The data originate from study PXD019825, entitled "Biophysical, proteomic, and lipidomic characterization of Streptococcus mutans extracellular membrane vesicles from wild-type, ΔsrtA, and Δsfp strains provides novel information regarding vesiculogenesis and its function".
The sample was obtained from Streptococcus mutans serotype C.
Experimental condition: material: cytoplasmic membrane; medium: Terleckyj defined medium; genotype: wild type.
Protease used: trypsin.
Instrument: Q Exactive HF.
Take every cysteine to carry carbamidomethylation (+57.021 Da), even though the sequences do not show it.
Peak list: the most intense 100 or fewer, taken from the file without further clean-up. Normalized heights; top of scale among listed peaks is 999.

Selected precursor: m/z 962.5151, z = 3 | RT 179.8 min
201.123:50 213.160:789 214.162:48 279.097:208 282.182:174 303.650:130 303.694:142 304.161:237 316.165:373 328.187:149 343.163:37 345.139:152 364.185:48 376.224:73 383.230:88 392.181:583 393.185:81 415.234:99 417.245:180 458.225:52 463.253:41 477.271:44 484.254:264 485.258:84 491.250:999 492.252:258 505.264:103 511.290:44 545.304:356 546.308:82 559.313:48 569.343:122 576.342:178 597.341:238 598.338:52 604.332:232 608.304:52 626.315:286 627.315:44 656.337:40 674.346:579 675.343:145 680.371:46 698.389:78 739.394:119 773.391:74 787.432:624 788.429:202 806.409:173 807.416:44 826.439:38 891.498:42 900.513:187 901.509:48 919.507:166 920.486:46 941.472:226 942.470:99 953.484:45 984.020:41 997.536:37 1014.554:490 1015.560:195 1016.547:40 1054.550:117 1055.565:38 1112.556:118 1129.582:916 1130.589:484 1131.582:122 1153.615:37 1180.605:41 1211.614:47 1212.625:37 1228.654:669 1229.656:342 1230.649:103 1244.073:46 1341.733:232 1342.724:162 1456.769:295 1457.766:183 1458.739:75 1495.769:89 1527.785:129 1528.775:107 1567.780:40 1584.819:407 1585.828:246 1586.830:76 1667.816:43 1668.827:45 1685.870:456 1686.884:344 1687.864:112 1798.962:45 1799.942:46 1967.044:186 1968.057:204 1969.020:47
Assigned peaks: y_2 +ER at 304.161, y_3 +L at 417.245, y_4 +Q at 545.304, y_5 +E at 674.346, y_6 +I at 787.432, y_7 +L at 900.513, y_8 +N at 1014.554, y_9 +D at 1129.582, y_10 +V at 1228.654, y_11 +L at 1341.733, y_12 +D at 1456.769, y_13 +A at 1527.785, y_14 +G at 1584.819, y_15 +T at 1685.870, y_16 +I at 1798.962, y_18 +PA at 1967.044, y_18 2+ at 984.020, b_2 +VI at 213.160, b_3 +Y at 376.224, b_4 +D at 491.250, b_5 +I at 604.332, b_9 at 1016.547, y_5-H2O at 656.337, y_8-NH3 at 997.536, y_9-NH3 at 1112.556, y_10-NH3 at 1211.614, y_14-NH3 at 1567.780, a_4 at 463.253, a_5 at 576.342, int. YD at 279.097, int. IPA at 282.182, int. PAF at 316.165, int. DLV at 328.187, int. DNL at 343.163, int. TGAD at 345.139, int. PAIT at 383.230, int. IYD at 392.181, int. PAFPA at 484.254, int. IYDI at 505.264, int. PAITGA at 511.290, int. PAFPAI at 597.341, b_2 isotope at 214.162, int. IYD isotope at 393.185, int. PAFPA isotope at 485.258, b_4 isotope at 492.252, y_4 isotope at 546.308, y_5 isotope at 675.343, y_6 isotope at 788.429, y_7 isotope at 901.509, y_8 isotope at 1015.560, y_9 isotope at 1130.589, y_10-NH3 isotope at 1212.625, y_10 isotope at 1229.656, y_10 2nd isotope at 1230.649, y_12 isotope at 1457.766, y_13 isotope at 1528.775, y_14 isotope at 1585.828, y_14 2nd isotope at 1586.830, y_15 isotope at 1686.884, y_18 isotope at 1968.057
Match: VIYDIPAFPAITGADLVDNLIEQLER 99%
Formula: C132H209N31O41; Calculated monoisotopic mass: 2884.5222 Da; Precursor mass error: +0.4 ppm; Share of listed intensity explained: 81%; Cleavages seen: 21 of 25; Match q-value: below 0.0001; Protein match: Ferredoxin--NADP reductase (SMU_869, Q8DUN5); Precursor neutral mass: 2884.523 Da; Stretches of unproven order: V1-I2, P6-F8, E25-R26